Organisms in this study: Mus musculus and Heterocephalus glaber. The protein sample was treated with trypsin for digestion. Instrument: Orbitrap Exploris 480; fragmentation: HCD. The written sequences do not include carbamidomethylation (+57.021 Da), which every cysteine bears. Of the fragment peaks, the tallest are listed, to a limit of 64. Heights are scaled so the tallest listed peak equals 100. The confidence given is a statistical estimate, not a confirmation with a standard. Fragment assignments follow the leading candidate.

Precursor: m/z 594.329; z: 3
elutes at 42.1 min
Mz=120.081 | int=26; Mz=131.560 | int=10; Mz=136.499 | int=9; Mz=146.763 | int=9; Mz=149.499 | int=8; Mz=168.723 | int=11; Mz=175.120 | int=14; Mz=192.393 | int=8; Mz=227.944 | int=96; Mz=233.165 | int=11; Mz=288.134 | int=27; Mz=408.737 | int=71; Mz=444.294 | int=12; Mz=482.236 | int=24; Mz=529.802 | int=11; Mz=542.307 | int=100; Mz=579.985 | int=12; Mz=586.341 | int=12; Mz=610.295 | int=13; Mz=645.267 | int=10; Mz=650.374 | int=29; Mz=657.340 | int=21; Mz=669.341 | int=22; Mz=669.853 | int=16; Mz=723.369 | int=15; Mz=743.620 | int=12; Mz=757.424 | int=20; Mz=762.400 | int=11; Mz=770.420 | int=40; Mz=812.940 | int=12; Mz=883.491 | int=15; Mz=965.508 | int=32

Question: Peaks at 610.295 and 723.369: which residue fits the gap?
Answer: The gap equals 113.074 and corresponds to leucine or isoleucine (L/I), which has a residue mass of 113.084.

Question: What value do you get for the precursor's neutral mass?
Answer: A neutral mass of 1779.965 Da follows from (m/z − 1.00728) × 3.

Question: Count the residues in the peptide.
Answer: The peptide has 15 residues.

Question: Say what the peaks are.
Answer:
175.120  y1 +R
444.294  y4 +VIG
408.737  y7 2+ +TRD
529.802  y9 2+ +LE
586.341  y10 2+ +I
650.374  y11 2+ +Q
757.424  y13 2+ +VD
482.236  b4
610.295  b5 +Q
723.369  b6 +I
965.508  b8 +LE
669.341  b11 2+ +TRD

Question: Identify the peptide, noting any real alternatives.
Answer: [Gln->pyro-Glu]-QRVDQILETRDVIGR, probability 99%